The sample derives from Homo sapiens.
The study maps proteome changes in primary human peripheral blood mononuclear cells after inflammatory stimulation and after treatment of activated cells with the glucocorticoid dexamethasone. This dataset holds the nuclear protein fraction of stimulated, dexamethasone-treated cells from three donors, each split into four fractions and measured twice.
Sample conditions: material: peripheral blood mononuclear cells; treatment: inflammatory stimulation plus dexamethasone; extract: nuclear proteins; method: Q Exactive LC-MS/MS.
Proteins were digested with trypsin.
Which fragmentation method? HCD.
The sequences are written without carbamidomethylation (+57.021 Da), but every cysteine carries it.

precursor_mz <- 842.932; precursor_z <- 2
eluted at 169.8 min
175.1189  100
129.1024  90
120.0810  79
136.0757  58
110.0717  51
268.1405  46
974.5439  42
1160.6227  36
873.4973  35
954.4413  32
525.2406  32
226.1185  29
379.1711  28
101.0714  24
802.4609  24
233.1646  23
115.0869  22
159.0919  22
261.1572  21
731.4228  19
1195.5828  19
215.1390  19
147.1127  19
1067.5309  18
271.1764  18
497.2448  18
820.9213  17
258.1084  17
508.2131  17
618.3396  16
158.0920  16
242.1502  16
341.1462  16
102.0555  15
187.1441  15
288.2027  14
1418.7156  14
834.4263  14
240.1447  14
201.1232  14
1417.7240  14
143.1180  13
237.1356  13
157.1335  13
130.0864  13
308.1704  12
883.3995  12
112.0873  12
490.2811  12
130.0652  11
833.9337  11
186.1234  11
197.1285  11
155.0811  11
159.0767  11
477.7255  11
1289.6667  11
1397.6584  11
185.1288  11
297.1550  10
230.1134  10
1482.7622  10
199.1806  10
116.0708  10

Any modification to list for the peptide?
Yes. Modification entry: cyclisation to pyroglutamate on the N-terminus.

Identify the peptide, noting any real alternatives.
[Gln->pyro-Glu]-QRQEWTAAIQMAIR
Reliability: 0.99
Other candidates: -

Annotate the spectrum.
mz,ion
175.12,y1
288.20,y2
490.28,y4
618.34,y5
731.42,y6
802.46,y7
873.50,y8
974.54,y9
1160.62,y10
1289.67,y11
1417.72,y12
268.14,b2
525.24,b4
883.40,b7
954.44,b8
477.73,b8(2+)
1067.53,b9
1195.58,b10
1397.66,b12
158.09,y1-17
271.18,y2-17
379.17,b3-17
508.21,b4-17
240.14,a2
497.24,a4
833.93,precursor-18(2+)
834.43,precursor-17(2+)
157.13,internal AI-28
185.13,internal AI
230.11,internal QE-28
242.15,internal IQ
258.11,internal QE
101.07,immonium Q
102.06,immonium E
112.09,immonium R-17
159.09,immonium W
1418.72,y12 13C

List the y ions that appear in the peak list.
y1, y2, y4, y5, y6, y7, y8, y9, y10, y11 and y12.

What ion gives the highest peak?
The peak at m/z 175.1189 is assigned to y1, which represents the last residue (R), charge 1+.

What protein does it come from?
Differentially expressed in FDCP 6 homolog (DEF6, Q9H4E7), residues 299 to 312.

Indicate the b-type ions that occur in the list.
b2, b4, b7, b8, b9, b10 and b12.